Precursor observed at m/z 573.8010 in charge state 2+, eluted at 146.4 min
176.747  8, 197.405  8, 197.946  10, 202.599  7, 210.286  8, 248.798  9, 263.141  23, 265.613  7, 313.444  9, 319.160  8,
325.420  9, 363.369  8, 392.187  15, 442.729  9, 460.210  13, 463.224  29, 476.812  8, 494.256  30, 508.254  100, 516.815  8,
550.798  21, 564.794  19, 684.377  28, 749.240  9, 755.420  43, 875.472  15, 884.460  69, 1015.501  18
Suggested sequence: DRWLLAEML, probability 0.99
Calculated monoisotopic mass: 1145.5903 Da
Error: -2.5 ppm
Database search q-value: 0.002
Taxon: Homo sapiens
Neutral mass: 1145.587 Da
Order not shown by the fragments: D1-R2, W3-L5
Fragment matches: 508.25 [b8 2+], 884.46 [b7], 755.42 [b6], 463.22 [y4], 684.38 [b5], 263.14 [y2], 564.79 [parent-H2O 2+], 1015.50 [b8], 875.47 [y7], 392.19 [y3], 442.73 [b7 2+]

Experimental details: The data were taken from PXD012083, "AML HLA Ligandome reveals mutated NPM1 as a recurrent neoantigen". The biological source of the sample is Homo sapiens. Experimental condition: material: peripheral blood mononuclear cells; clinical group: acute myeloid leukemia; extract: HLA-bound peptides (immunoprecipitation). A protease was not used on the sample before the peptides were measured. The technique used to fragment the peptides was CID.